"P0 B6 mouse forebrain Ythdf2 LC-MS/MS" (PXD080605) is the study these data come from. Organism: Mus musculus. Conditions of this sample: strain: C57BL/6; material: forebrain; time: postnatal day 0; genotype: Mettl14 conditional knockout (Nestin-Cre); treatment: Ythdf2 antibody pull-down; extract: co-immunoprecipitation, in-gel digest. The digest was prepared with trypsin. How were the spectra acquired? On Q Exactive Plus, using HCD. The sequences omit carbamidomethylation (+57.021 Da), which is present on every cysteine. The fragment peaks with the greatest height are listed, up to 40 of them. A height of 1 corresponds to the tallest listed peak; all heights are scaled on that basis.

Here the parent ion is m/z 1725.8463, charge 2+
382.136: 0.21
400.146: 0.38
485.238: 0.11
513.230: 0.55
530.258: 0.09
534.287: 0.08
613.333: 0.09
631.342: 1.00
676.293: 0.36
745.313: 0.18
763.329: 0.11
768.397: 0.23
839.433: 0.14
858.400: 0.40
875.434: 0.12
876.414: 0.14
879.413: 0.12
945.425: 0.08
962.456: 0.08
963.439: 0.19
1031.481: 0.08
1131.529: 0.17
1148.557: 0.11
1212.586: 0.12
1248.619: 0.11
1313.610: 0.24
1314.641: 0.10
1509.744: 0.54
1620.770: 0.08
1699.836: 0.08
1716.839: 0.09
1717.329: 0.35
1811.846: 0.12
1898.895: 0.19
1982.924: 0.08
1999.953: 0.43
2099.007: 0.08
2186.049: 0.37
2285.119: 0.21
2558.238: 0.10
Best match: unknown